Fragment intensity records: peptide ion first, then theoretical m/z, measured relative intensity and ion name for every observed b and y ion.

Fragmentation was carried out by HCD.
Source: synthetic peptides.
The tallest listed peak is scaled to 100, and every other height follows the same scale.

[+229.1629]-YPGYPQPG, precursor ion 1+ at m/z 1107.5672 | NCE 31
- 173.092, 2.0 "y2"
- 393.234, 34.0 "b1"
- 398.203, 22.0 "y4"
- 490.286, 3.0 "b2"
- 547.308, 10.0 "b3"
- 561.267, 5.0 "y5"
- 710.371, 100.0 "b4"
- 715.341, 92.0 "y7"
- 807.424, 3.0 "b5"
- 935.482, 36.0 "b6"

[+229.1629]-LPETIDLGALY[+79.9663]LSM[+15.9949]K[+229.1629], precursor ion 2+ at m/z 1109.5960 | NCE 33
- 343.254, 100.0 "b1"
- 376.276, 21.0 "y1"
- 440.307, 2.0 "b2"
- 523.311, 6.0 "y2"
- 569.350, 13.0 "b3"
- 610.343, 9.0 "y3"
- 670.397, 13.0 "b4"
- 723.427, 7.0 "y4"
- 783.481, 13.0 "b5"
- 898.508, 40.0 "b6"
- 938.472, 12.0 "y14(2+)"
- 966.457, 5.0 "y5"
- 1011.592, 12.0 "b7"
- 1068.614, 33.0 "b8"
- 1079.541, 5.0 "y6"
- 1139.651, 6.0 "b9"
- 1150.578, 5.0 "y7"
- 1207.599, 12.0 "y8"
- 1252.735, 4.0 "b10"
- 1320.684, 11.0 "y9"
- 1435.711, 4.0 "y10"
- 1495.765, 2.0 "b11"
- 1548.795, 2.0 "y11"
- 1608.849, 2.0 "b12"
- 1695.881, 2.0 "b13"
- 1875.938, 9.0 "y14"

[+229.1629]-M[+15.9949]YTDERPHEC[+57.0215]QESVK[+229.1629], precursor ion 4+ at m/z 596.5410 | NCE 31
- 238.176, 4.0 "y2(2+)"
- 281.692, 3.0 "y3(2+)"
- 376.276, 98.0 "y1"
- 377.206, 1.0 "b1"
- 425.871, 2.0 "b8(3+)"
- 468.885, 6.0 "b9(3+)"
- 475.344, 50.0 "y2"
- 490.258, 2.0 "y6(2+)"
- 521.247, 10.0 "b6(2+)"
- 522.229, 18.0 "b10(3+)"
- 543.273, 37.0 "y11(3+)"
- 562.376, 100.0 "y3"
- 564.915, 29.0 "b11(3+)"
- 607.929, 56.0 "b12(3+)"
- 636.940, 22.0 "b13(3+)"
- 638.303, 27.0 "b8(2+)"
- 671.835, 4.0 "y9(2+)"
- 691.419, 39.0 "y4"
- 702.824, 22.0 "b9(2+)"
- 756.344, 44.0 "b4"
- 782.840, 22.0 "b10(2+)"
- 819.477, 6.0 "y5"
- 846.869, 16.0 "b11(2+)"
- 911.390, 14.0 "b12(2+)"
- 954.906, 8.0 "b13(2+)"

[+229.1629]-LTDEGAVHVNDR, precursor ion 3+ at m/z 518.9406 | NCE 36
- 175.119, 46.0 "y1"
- 290.146, 5.0 "y2"
- 320.662, 98.0 "y5(2+)"
- 343.254, 10.0 "b1"
- 370.196, 13.0 "y6(2+)"
- 404.189, 37.0 "y3"
- 405.714, 2.0 "y7(2+)"
- 434.225, 10.0 "y8(2+)"
- 444.302, 9.0 "b2"
- 498.746, 5.0 "y9(2+)"
- 503.257, 97.0 "y4"
- 526.782, 13.0 "b8(2+)"
- 559.329, 52.0 "b3"
- 606.784, 2.0 "y11(2+)"
- 640.316, 91.0 "y5"
- 688.371, 17.0 "b4"
- 690.852, 6.0 "b11(2+)"
- 739.385, 19.0 "y6"
- 745.393, 73.0 "b5"
- 810.422, 3.0 "y7"
- 816.430, 100.0 "b6"
- 867.443, 8.0 "y8"
- 915.498, 46.0 "b7"
- 1212.560, 2.0 "y11"

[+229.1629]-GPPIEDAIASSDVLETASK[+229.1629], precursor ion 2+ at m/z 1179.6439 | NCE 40
- 287.192, 67.0 "b1"
- 376.276, 43.0 "y1"
- 384.244, 32.0 "b2"
- 463.308, 51.0 "y2"
- 481.297, 4.0 "b3"
- 534.345, 31.0 "y3"
- 594.381, 25.0 "b4"
- 635.393, 44.0 "y4"
- 723.424, 21.0 "b5"
- 764.435, 26.0 "y5"
- 838.451, 100.0 "b6"
- 877.519, 22.0 "y6"
- 909.488, 53.0 "b7"
- 976.588, 22.0 "y7"
- 1022.572, 30.0 "b8"
- 1036.552, 4.0 "y18(2+)"
- 1091.615, 8.0 "y8"
- 1093.609, 18.0 "b9"
- 1178.647, 9.0 "y9"
- 1180.641, 24.0 "b10"
- 1265.679, 14.0 "y10"
- 1267.673, 4.0 "b11"
- 1336.716, 20.0 "y11"
- 1382.700, 26.0 "b12"
- 1449.800, 6.0 "y12"
- 1481.769, 7.0 "b13"
- 1520.837, 10.0 "y13"
- 1594.853, 4.0 "b14"
- 1635.864, 3.0 "y14"
- 1723.895, 3.0 "b15"

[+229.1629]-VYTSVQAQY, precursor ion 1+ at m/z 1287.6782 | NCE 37
- 310.140, 2.0 "y2"
- 329.239, 81.0 "b1"
- 492.302, 61.0 "b2"
- 593.350, 66.0 "b3"
- 680.382, 100.0 "b4"
- 779.450, 34.0 "b5"
- 907.509, 44.0 "b6"
- 978.546, 10.0 "b7"
- 1106.604, 2.0 "b8"

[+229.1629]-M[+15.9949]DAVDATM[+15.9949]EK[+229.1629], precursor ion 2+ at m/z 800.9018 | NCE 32
- 376.276, 84.6 "y1"
- 377.206, 30.8 "b1"
- 492.233, 73.8 "b2"
- 505.318, 29.2 "y2"
- 563.270, 27.7 "b3"
- 652.354, 20.0 "y3"
- 662.338, 36.9 "b4"
- 753.401, 20.0 "y4"
- 777.365, 95.4 "b5"
- 824.439, 100.0 "y5"
- 848.402, 15.4 "b6"
- 939.465, 40.0 "y6"
- 949.450, 9.2 "b7"
- 1038.534, 18.5 "y7"
- 1109.571, 58.4 "y8"
- 1224.598, 26.1 "y9"

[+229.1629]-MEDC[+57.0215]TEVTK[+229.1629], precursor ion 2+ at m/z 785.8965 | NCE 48
- 361.211, 65.0 "b1"
- 376.276, 54.0 "y1"
- 477.323, 46.0 "y2"
- 490.253, 48.0 "b2"
- 576.392, 16.0 "y3"
- 605.280, 100.0 "b3"
- 705.434, 5.0 "y4"
- 765.311, 27.0 "b4"
- 806.482, 3.0 "y5"
- 866.359, 15.0 "b5"
- 995.401, 25.0 "b6"
- 1081.540, 2.0 "y7"
- 1094.470, 3.0 "b7"

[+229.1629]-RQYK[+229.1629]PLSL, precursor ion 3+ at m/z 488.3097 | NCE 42
- 132.102, 67.6 "y1"
- 193.639, 47.1 "b1(2+)"
- 219.134, 82.4 "y2"
- 257.669, 26.5 "b2(2+)"
- 332.218, 5.9 "y3"
- 339.200, 14.7 "b3(2+)"
- 386.271, 100.0 "b1"
- 429.271, 23.5 "y4"
- 514.330, 14.7 "b2"
- 517.829, 35.3 "b4(2+)"
- 566.356, 14.7 "b5(2+)"
- 622.898, 5.9 "b6(2+)"
- 677.393, 73.5 "b3"
- 786.529, 5.9 "y5"

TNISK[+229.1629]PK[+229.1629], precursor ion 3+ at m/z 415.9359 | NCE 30
- 216.098, 59.0 "b2"
- 237.168, 9.0 "y2(2+)"
- 329.182, 3.0 "b3"
- 376.276, 18.0 "y1"
- 415.797, 30.0 "y3(2+)"
- 416.214, 2.0 "b4"
- 459.313, 100.0 "y4(2+)"
- 473.328, 98.0 "y2"
- 515.855, 64.0 "y5(2+)"
- 572.876, 8.0 "y6(2+)"